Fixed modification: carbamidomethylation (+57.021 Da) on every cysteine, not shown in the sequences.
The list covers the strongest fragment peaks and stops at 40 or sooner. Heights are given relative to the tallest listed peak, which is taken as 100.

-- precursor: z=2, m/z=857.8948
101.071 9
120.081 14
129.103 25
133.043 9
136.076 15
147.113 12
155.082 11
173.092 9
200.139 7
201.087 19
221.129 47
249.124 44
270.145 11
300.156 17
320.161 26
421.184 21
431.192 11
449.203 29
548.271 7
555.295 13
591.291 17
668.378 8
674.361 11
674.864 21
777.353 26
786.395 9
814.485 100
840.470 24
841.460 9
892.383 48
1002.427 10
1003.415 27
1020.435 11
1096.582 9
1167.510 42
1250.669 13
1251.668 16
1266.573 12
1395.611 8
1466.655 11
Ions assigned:
ion	m/z
y1 +K	147.113
y3 +CN	421.184
y5 +GL	591.291
y7 +GE	777.353
y8 +N[Deamidated]	892.383
y9 +Q	1020.435
y10 +F	1167.510
y11 +V	1266.573
y12 +E	1395.611
y13 +A	1466.655
b2 +TF	249.124
b3 +A	320.161
b4 +E	449.203
b5 +V	548.271
y1-H2O	129.103
y9-H2O	1002.427
y9-NH3	1003.415
b4-H2O	431.192
a2	221.129
internal-AE-CO	173.092
internal-AE	201.087
internal-AEV	300.156
imm(Q)	101.071
imm(F)	120.081
imm(C(cam))	133.043
Peptide matches:
1. TFAEVFQN[Deamidated]GEGLCNK	99%
PTMs: deamidation on N8
Formula: C74H111N19O26S
Cleavages seen: 10 of 14
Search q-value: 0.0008
Precursor neutral mass: 1713.775 Da

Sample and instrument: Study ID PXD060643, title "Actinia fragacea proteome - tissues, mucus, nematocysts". Organism: Actinia fragacea. Sample conditions: extract: SDT buffer protein extract, trypsin digest. Proteins were cut into peptides with trypsin. Mass spectrometer: Q Exactive HF. Fragmentation method: HCD.